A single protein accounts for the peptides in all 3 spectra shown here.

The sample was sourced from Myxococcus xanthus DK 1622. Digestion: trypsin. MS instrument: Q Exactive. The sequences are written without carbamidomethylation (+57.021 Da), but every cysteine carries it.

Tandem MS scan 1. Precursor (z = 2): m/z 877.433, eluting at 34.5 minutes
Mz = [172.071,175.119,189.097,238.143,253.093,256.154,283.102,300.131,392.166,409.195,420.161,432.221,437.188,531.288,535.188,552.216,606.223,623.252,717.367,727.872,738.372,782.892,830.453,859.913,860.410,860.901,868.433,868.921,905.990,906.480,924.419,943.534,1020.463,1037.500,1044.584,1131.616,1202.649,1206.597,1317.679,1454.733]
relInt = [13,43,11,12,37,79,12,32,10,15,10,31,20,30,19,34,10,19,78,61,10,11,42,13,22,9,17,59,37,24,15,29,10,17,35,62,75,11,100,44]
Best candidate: NGQHDASTLIWVQER (99%)
Ions assigned:
ion	m/z
b2	172.071
y1	175.119
internal-HD	253.093
b3-17	283.102
b3	300.131
a4	409.195
b4-17	420.161
y3	432.221
b4	437.188
y4	531.288
b5-17	535.188
b5	552.216
b6-17	606.223
b6	623.252
y5	717.367
y12^2	727.872
y13-18^2	782.892
y6	830.453
parent-18^2	868.433
parent-17^2	868.921
b9	924.419
y7	943.534
b10	1037.500
y8	1044.584
y9	1131.616
y10	1202.649
y11	1317.679
y12	1454.733

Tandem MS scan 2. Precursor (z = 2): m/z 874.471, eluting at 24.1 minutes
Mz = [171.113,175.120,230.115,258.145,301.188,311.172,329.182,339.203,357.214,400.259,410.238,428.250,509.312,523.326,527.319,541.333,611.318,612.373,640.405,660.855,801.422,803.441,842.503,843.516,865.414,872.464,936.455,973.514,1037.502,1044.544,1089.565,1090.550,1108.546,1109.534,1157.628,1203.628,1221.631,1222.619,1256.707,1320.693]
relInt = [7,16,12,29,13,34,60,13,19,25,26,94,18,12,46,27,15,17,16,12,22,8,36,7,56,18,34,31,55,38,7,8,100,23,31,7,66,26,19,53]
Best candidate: VASAVVIATAGTGAEM(ox)KR (99%)
Ions assigned:
ion	m/z
b2	171.113
y1	175.120
internal-ASA	230.115
b3	258.145
a4	301.188
b4-18	311.172
b4	329.182
internal-SAVV	357.214
a5	400.259
b5-18	410.238
b5	428.250
b6-18	509.312
b6	527.319
y12^2	611.318
b7	640.405
y13^2	660.855
y8-64	801.422
y8	865.414
y9-64	872.464
y9	936.455
y10	1037.502
y11-64	1044.544
y11	1108.546
y12-64	1157.628
y12-18	1203.628
y12	1221.631
y13	1320.693

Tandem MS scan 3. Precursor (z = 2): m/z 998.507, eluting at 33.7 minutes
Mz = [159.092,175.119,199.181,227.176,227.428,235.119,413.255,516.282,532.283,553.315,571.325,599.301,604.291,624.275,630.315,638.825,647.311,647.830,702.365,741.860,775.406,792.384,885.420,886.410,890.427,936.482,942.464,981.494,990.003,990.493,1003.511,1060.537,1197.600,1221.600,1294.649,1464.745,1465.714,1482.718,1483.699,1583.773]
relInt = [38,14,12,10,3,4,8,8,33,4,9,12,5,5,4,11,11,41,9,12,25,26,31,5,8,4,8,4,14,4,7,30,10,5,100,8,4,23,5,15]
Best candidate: ILWTGMPHGLDKDQTQR (99%)
Ions assigned:
ion	m/z
imm. W	159.092
y1	175.119
a2	199.181
b2	227.176
internal-PH	235.119
b3	413.255
y4	532.283
b5-18	553.315
b5	571.325
y10^2	599.301
y11-18^2	638.825
y5	647.311
y11^2	647.830
b6	702.365
y13^2	741.860
y6	775.406
y14^2	792.384
y15^2	885.420
y7	890.427
b8	936.482
parent-17^2	990.003
y8	1003.511
y9	1060.537
y10	1197.600
b11	1221.600
y11	1294.649
b13	1464.745
y13	1482.718
y14	1583.773

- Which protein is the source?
  Lipoprotein (MXAN_2710, Q1D8U6).

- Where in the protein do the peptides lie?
  VASAVVIATAGTGAEMKR (119-136), NGQHDASTLIWVQER (375-389), ILWTGMPHGLDKDQTQR (390-406).

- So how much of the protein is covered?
  They cover 9% of the protein, 50 of its 531 residues.